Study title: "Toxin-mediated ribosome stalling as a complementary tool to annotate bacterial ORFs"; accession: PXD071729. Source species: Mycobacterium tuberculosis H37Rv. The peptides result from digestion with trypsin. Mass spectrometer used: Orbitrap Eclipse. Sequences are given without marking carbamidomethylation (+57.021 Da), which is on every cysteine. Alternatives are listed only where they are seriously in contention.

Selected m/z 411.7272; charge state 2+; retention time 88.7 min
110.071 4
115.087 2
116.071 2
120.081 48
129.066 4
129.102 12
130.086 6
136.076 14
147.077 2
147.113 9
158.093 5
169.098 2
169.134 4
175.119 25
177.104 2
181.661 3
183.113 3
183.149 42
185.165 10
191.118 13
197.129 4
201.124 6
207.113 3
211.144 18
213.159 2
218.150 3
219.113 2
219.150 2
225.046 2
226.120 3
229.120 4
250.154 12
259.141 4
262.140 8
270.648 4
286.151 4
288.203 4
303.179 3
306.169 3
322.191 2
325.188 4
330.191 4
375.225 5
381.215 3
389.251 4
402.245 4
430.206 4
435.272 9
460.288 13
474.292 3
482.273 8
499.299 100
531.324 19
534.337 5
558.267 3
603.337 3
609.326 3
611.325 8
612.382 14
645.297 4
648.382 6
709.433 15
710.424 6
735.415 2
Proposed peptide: SGFAALTR
Match confidence: high, 99%
Modifications: none
Error: +0.4 ppm
Share of listed intensity explained: 22%
Bonds covered: 5 of 7
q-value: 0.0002
Protein: ESX-3 secretion system protein EccA3 (eccA3, P9WPI3)
Observed mass: 821.440 Da
Order not shown by the fragments: G2-F3, L6-T7
Ions assigned:
* 120.081 = imm. F
* 158.093 = y1-NH3
* 175.119 = y1
* 259.141 = y2-NH3
* 389.251 = y3
* 460.288 = y4
* 531.324 = y5
* 735.415 = y7
Apparently also in the isolation window: LPIPVQR, charge 2, m/z 411.76; its peaks: b2 211.144, y2 303.179, y3 402.245, y4 499.299, y5 612.382, y6 709.433